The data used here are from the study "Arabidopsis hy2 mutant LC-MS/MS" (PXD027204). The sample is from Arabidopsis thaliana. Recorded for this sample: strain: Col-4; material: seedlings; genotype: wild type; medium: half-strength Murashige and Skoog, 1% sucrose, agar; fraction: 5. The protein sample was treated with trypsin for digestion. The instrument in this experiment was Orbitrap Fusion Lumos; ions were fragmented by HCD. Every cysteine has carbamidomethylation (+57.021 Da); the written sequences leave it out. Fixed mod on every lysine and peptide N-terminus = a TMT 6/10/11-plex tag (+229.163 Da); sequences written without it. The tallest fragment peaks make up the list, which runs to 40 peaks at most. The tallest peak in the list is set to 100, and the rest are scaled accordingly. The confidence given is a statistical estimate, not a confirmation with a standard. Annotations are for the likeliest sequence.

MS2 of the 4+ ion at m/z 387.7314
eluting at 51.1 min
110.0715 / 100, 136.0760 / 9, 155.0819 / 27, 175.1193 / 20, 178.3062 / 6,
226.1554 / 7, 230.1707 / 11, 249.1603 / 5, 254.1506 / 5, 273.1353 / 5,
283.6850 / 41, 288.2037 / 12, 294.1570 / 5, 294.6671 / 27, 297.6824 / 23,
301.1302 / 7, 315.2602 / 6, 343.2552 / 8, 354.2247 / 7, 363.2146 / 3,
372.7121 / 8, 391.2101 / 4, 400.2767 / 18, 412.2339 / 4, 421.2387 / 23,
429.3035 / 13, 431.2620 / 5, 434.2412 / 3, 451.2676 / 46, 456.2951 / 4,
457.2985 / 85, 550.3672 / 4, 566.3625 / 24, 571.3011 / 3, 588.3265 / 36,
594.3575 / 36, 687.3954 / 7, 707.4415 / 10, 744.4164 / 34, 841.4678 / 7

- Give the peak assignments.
  175.1193 = y1, 288.2037 = y2, 451.2676 = y3, 588.3265 = y4, 294.6671 = y4++, 687.3954 = y5, 744.4164 = y6, 372.7121 = y6++, 841.4678 = y7, 421.2387 = y7++, 343.2552 = b1, 400.2767 = b2, 457.2985 = b3, 594.3575 = b4, 297.6824 = b4++, 707.4415 = b5, 354.2247 = b5++, 431.2620 = b7++, 434.2412 = y3-NH3, 571.3011 = y4-NH3, 315.2602 = a1, 429.3035 = a3, 566.3625 = a4, 155.0819 = PG internal, 254.1506 = PGV internal, 273.1353 = HY-CO internal, 294.1570 = GVH internal, 301.1302 = HY internal, 391.2101 = PGVH internal, 110.0715 = Imm-H, 136.0760 = Imm-Y, 230.1707 = cleaved tag

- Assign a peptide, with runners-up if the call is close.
  IGGHLPGVHYIR - near certain, 99%

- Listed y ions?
  y1, y2, y3, y4, y5, y6 and y7.

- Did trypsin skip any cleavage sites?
  No missed sites.

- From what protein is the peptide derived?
  Monodehydroascorbate reductase, chloroplastic/mitochondrial (MDAR5, P92947), residues 190 to 201 (not unique: other genes encoding it, 3).

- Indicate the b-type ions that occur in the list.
  b1, b2, b3, b4, b5 and b7.